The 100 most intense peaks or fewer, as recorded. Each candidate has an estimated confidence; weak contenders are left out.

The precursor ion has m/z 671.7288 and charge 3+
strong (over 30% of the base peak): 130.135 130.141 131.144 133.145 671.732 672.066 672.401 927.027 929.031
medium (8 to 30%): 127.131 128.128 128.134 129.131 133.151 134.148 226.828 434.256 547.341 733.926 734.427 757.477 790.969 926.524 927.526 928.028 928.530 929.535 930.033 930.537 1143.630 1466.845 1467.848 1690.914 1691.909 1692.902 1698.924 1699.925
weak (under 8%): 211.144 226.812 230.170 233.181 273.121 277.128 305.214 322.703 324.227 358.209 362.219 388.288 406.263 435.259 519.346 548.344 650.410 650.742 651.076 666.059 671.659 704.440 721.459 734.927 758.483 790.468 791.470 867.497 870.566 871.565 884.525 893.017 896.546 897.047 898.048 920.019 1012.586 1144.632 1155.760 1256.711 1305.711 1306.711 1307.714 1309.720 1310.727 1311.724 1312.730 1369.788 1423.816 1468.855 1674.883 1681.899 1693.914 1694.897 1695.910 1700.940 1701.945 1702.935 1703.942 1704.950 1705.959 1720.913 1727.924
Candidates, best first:
1) (tmtpro)-EIPLIMQYNK(tmtpro)R - confident, 99%
Formula: C79[13C]14H155N19[15N]4O23S; Error: -4.6 ppm; Intensity explained: 63%; Bonds covered: 8 of 10; Taxon: Bdellovibrio bacteriovorus; Stretches of unproven order: N9-R11
Assignments: 672.066 prec+++ isotope; 133.145 reporter; 671.732 prec+++; 130.141 reporter; 131.144 reporter; 130.135 reporter; 672.401 prec+++ 2nd isotope; 134.148 reporter; 434.256 b_1; 133.151 reporter; 547.341 b_2; 128.134 reporter; 1467.848 y_9 isotope; 127.131 reporter; 129.131 reporter; 1466.845 y_9; 734.427 y_9++ isotope; 128.128 reporter; 733.926 y_9++; 757.477 b_4; 790.969 y_10++ isotope; 1143.630 y_6; 1144.632 y_6 isotope; 790.468 y_10++; 435.259 b_1 isotope; 548.344 b_2 isotope; 519.346 a_2; 870.566 b_5; 406.263 a_1; 1256.711 y_7; 1468.855 y_9 2nd isotope; 758.483 b_4 isotope; 867.497 y_4-NH3; 1012.586 y_5; 305.214 tag ion; 704.440 y_3-NH3; 871.565 b_5 isotope; 884.525 y_4; 734.927 y_9++ 2nd isotope; 1369.788 y_8; 666.059 prec-NH3+++; 791.470 y_10++ 2nd isotope; 324.227 IPL internal; 721.459 y_3

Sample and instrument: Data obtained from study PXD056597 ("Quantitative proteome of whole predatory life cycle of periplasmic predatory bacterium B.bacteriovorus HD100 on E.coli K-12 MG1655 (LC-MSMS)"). Source organism: Bdellovibrio bacteriovorus HD100. Conditions of this sample: strain: HD100 and K-12 MG1655; material: cell pellet; genotype: wild type; medium: Ca/HEPES buffer. Digestion of the proteins employed trypsin. The data come from Orbitrap Fusion Lumos.